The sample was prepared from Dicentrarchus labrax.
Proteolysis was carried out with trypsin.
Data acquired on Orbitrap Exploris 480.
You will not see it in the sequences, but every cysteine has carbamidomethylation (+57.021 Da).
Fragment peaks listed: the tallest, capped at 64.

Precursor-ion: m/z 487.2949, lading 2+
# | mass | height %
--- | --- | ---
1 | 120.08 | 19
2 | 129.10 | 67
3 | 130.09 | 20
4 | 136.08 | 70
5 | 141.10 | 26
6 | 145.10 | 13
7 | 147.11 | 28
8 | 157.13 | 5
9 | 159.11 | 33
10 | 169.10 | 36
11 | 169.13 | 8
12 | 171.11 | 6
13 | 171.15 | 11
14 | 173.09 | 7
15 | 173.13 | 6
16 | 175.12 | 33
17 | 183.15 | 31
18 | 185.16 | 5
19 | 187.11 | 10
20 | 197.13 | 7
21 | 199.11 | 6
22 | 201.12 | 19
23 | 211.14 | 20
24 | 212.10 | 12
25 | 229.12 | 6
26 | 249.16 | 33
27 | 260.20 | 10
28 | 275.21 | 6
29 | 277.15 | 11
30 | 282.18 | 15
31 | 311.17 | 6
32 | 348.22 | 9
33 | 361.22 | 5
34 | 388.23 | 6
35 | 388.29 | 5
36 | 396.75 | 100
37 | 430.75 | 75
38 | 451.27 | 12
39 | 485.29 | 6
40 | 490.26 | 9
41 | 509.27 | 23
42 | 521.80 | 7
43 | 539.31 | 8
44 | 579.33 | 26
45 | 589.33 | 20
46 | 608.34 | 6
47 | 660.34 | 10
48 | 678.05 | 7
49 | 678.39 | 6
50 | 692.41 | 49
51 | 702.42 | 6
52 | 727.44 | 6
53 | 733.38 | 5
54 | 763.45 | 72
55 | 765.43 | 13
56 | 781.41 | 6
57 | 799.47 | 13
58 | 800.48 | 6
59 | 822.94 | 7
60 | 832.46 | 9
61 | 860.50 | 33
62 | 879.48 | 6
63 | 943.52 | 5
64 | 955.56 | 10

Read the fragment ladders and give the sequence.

The precursor ion at m/z 487.2949 carries charge 2+, so its neutral mass is 972.575 Da.

y ions, from the C-terminus, starting at water plus a proton (19.018):
y1 175.12: +156.10 = R
y3 451.27: +276.15 = maybe L/I + Y; order not shown
y4 579.33: +128.06 = Q
y5 692.41: +113.08 = L/I
y6 763.45: +71.04 = A
y7 860.50: +97.05 = P
What is left from the last y ion to MH+: 113.08 = L/I

b series, read from the N-terminus, beginning at a proton (1.007):
b2 211.14: +210.13 = maybe L/I + P; order not shown
b3 282.18: +71.04 = A
b? 799.47: +517.29 = an open gap
From the last b ion to the whole peptide (MH+, less water): 156.10 = R

Partial sequence: LPALQ[gap 276.15]R. Read L as L or I.

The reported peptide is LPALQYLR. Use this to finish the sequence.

The gap of 276.15 is YL, calculated 276.147.
Whole peptide: calculated 972.576 Da, measured 972.575.

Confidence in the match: very high
Marked peaks:
m/z 175.12: y1
m/z 451.27: y3
m/z 579.33: y4
m/z 692.41: y5
m/z 763.45: y6
m/z 860.50: y7
m/z 430.75: y7++
m/z 211.14: b2
m/z 282.18: b3
m/z 799.47: b7
m/z 183.15: a2
m/z 136.08: imm Y